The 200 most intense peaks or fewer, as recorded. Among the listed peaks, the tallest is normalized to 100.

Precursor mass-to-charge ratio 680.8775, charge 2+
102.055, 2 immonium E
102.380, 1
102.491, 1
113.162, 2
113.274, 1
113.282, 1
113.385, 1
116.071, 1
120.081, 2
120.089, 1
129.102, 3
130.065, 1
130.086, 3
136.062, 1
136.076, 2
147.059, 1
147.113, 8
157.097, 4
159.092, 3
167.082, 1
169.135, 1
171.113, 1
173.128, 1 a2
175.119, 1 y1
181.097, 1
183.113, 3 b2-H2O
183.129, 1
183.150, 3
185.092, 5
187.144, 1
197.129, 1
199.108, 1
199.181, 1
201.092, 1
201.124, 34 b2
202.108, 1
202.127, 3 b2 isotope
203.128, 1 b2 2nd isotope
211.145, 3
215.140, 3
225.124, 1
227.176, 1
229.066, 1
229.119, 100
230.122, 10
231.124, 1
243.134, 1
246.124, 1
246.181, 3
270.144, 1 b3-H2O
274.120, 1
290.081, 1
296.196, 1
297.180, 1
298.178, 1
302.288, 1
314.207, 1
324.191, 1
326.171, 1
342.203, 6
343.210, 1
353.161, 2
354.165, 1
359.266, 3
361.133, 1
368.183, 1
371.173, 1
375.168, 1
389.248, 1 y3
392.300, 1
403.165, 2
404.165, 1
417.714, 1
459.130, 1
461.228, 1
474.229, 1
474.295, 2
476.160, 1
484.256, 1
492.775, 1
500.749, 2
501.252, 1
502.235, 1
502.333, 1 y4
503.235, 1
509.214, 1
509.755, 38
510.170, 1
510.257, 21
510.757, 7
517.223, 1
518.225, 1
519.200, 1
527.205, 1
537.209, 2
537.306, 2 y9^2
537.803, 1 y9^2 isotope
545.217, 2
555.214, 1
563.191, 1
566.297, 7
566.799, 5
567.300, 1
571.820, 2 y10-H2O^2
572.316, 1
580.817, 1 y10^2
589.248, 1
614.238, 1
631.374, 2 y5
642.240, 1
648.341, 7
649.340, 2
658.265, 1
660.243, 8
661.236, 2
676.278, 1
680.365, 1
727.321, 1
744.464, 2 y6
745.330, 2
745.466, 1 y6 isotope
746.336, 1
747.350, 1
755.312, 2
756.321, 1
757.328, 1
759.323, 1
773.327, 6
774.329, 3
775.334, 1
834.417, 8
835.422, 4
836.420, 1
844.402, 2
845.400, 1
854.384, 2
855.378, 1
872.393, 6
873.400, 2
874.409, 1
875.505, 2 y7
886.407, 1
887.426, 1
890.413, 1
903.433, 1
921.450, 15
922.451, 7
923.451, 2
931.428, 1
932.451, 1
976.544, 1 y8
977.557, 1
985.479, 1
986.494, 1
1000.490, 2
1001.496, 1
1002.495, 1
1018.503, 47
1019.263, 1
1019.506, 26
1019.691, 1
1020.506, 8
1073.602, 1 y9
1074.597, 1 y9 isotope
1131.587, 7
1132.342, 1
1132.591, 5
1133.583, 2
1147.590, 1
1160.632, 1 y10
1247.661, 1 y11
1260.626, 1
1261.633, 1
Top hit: LSSPTMLELLTR (confidence 90%)
Intensity explained: 11% | Cleavages seen: 10 of 11 | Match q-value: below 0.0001 | Protein: Uncharacterized protein (Esi_0117_0062, D7FI52) | Position in protein: 116-127 | Organism: Ectocarpus siliculosus | Stretches of unproven order: L10-T11

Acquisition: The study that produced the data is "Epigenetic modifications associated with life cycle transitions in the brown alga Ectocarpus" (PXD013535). Species sampled: Ectocarpus siliculosus. The proteins were cleaved with trypsin. Acquisition: HCD on Q Exactive HF-X.